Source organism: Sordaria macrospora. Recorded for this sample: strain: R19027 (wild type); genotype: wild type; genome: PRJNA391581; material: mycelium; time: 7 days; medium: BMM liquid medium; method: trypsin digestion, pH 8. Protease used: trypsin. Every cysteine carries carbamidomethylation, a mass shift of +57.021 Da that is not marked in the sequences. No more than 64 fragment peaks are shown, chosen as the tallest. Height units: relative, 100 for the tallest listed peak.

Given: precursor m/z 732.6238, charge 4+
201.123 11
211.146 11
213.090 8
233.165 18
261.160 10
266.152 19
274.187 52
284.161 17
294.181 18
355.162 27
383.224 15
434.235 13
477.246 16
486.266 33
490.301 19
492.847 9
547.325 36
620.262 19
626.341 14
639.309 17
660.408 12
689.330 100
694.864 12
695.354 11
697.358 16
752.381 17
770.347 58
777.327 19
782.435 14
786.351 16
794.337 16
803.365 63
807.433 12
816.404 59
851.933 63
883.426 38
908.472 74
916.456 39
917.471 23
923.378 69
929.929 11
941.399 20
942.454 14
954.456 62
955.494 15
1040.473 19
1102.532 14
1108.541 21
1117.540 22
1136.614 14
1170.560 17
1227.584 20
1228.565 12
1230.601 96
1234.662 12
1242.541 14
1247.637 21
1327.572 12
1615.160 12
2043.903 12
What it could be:
1. (-17.03)-QRIEEMLAYLKPEQLWINPDCGLK	90%
Mods: cyclisation to pyroglutamate on the N-terminus
Elemental formula: C132H207N33O38S2
Calculated mass: 2926.4721 Da
Mass error: -2.1 ppm
Intensity explained: 36%
Backbone bonds with an ion: 11 of 23
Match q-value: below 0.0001
Protein: 5-methyltetrahydropteroyltriglutamate--homocysteine S-methyltransferase (SMACR_05345, A0A8S8ZWH3)
Protein positions: 717-740
Observed mass: 2926.466 Da
Peak annotations: 355.162 -> internal PEQ, 477.246 -> y4, 639.309 -> b5, 689.330 -> y6, 770.347 -> b6, 786.351 -> y7-NH3, 803.365 -> y7, 883.426 -> b7, 916.456 -> y8, 954.456 -> b8, 1102.532 -> y9, 1117.540 -> b9, 1230.601 -> b10